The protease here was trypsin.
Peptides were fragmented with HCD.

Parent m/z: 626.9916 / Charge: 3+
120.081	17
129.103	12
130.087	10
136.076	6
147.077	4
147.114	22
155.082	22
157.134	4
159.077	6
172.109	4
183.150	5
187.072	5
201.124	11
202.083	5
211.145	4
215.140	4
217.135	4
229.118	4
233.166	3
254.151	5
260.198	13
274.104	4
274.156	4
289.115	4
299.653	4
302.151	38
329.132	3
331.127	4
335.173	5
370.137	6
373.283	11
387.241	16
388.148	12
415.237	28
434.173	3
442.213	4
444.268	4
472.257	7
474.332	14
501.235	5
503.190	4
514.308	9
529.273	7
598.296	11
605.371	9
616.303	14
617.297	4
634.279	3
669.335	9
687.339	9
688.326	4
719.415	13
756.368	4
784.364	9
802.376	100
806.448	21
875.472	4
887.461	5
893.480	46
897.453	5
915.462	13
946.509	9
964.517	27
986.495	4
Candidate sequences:
* PGFLGGSADLASSNMTLLK (99%)
Elemental formula: C82H135N21O27S; Error: -1.5 ppm; Matched intensity: 80%; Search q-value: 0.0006; Specificity: one end was not made by the enzyme; Stretches of unproven order: P1-G2, G6-D9
Peak assignments:
- y1, 147.114
- y2, 260.198
- y3, 373.283
- y4, 474.332
- y5, 605.371
- y6, 719.415
- y7, 806.448
- y8, 893.480
- y9, 964.517
- b2, 155.082
- b3, 302.151
- b4, 415.237
- b5, 472.257
- b9, 802.376
- b10, 915.462
- b11, 986.495
- y1-18, 129.103
- y1-17, 130.087
- y8-18, 875.472
- y9-18, 946.509
- b7-18, 598.296
- b8-18, 669.335
- b9-18, 784.364
- b10-18, 897.453
- a3, 274.156
- a4, 387.241
- a10, 887.461
- int(SA), 159.077
- int(AD), 187.072
- int(DL-28), 201.124
- int(SN), 202.083
- int(TL), 215.140
- int(DL), 229.118
- int(SAD), 274.104
- int(SSN), 289.115
- int(GSAD), 331.127
- int(SNMT), 434.173
- Imm-F, 120.081